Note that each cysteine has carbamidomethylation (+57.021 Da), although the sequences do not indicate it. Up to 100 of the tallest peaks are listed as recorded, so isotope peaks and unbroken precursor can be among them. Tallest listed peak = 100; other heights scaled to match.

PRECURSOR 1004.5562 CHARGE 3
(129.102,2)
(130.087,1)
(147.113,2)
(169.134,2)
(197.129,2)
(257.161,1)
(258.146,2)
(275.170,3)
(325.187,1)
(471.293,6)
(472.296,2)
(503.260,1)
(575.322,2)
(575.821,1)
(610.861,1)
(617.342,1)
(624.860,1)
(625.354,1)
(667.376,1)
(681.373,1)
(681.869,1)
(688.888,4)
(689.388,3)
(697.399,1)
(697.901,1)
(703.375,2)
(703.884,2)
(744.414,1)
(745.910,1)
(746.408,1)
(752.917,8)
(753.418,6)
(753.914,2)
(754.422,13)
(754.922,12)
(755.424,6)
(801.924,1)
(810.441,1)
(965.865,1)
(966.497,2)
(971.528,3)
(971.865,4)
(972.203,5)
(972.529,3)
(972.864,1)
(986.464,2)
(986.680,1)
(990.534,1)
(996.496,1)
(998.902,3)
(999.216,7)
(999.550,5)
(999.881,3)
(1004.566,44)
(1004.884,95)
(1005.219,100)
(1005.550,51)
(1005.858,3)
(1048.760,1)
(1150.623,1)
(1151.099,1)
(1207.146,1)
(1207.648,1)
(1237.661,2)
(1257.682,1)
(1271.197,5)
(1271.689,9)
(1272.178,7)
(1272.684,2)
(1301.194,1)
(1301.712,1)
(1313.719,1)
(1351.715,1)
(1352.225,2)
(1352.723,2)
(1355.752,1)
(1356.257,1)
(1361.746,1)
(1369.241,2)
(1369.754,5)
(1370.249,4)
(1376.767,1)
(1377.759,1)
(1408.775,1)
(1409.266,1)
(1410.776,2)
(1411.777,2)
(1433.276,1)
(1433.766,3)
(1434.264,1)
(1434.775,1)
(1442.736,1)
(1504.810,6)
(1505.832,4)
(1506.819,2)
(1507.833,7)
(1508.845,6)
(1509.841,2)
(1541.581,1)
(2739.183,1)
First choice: VPLTQATRGPQVQQPPPSNRFLQPVQK
Assignment confidence: very strong, 99%
Other possibilities: nothing close
PTMs: none
Calculated monoisotopic mass: 3010.6465 Da
Precursor mass error: +0.1 ppm
Explained intensity: 31%
Bonds covered: 15 of 26
Protein: Protein transport protein Sec23A (SEC23A, Q15436)
Location: 209-235
Species: Homo sapiens
Observed mass: 3010.647 Da
Stretches of unproven order: Q5-Q11, P17-F21, P24-V25
Marked peaks:
ion	m/z
y13++	754.422
y13++ M+1	754.922
b23++ M+1	1271.689
b14++	752.917
y13	1507.833
y13++ M+2	755.424
y4	471.293
y13 M+1	1508.845
b14	1504.810
b14++ M+1	753.418
b23++	1271.197
y26+++ M+2	972.203
b25++ M+1	1369.754
b25++ M+2	1370.249
b13++	688.888
y26+++ M+1	971.865
y26+++	971.528
b13++ M+1	689.388
y2	275.170
y26+++ M+3	972.529
b26++ M+1	1433.766
b14++ M+2	753.914
b25++	1369.241
a2	169.134
b2	197.129
b11++	575.322
y1	147.113
y1-H2O	129.102
y13 M+2	1509.841
y12	1410.776
y12 M+1	1411.777
y2-NH3	258.146
y4 M+1	472.296
b26++	1433.276
int(PQV)	325.187
b14-NH3++	744.414
b26++ M+2	1434.264
y13-NH3++	745.910
y13-NH3++ M+1	746.408
b13 M+1	1377.759
y2-H2O	257.161
b11++ M+1	575.821
b12++	624.860
b26++ M+3	1434.775
b13	1376.767
y11	1313.719
b21++	1150.623
b22++ M+1	1207.648
y24++	1351.715
b22++	1207.146
y23++	1301.194
b19-NH3++	990.534
y1-NH3	130.087

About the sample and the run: The specimen is from Homo sapiens. Digestion was done with trypsin. Fragmentation: HCD.